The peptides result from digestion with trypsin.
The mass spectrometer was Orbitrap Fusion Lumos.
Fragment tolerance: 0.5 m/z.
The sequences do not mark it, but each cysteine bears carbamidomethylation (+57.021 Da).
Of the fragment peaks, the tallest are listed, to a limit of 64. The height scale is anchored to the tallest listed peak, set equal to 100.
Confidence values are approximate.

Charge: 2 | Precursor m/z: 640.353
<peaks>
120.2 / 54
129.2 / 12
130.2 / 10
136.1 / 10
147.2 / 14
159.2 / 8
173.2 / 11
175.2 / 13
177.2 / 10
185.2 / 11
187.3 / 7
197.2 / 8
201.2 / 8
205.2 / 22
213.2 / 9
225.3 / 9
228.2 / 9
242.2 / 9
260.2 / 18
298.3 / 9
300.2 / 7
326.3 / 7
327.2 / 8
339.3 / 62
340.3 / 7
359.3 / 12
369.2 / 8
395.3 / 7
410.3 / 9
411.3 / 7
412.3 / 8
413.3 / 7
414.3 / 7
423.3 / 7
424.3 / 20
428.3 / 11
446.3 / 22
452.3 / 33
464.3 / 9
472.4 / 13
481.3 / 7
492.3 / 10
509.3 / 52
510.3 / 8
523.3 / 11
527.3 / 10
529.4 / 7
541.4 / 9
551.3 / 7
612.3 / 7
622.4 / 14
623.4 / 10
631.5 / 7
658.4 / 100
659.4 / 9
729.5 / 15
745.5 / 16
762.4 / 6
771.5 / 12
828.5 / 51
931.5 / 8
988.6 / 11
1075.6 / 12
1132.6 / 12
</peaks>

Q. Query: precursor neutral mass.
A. Subtract 1.00728 from the m/z and multiply the result by 2: 1278.691 Da.

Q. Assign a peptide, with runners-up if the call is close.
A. [-17.0265]-QLNLGLPDLASR
Posterior probability: 0.99
Close rivals: nothing close

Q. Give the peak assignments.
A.
- y1, 175.2
- a2, 197.2
- b2, 225.3
- b3, 339.3
- a4, 424.3
- y4-H2O, 428.3
- y4, 446.3
- b4, 452.3
- a5, 481.3
- b5-NH3, 492.3
- b5, 509.3
- b5 isotope, 510.3
- b6, 622.4
- precursor-H2O^2, 631.5
- y6, 658.4
- y6 isotope, 659.4
- y7, 771.5
- y8, 828.5

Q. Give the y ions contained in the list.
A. y1, y4, y6, y7 and y8.

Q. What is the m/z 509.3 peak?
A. The ion at m/z 509.3 is b5, corresponding to the first 5 residues (QLNLG), charge 1+.

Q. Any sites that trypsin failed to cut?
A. None were missed.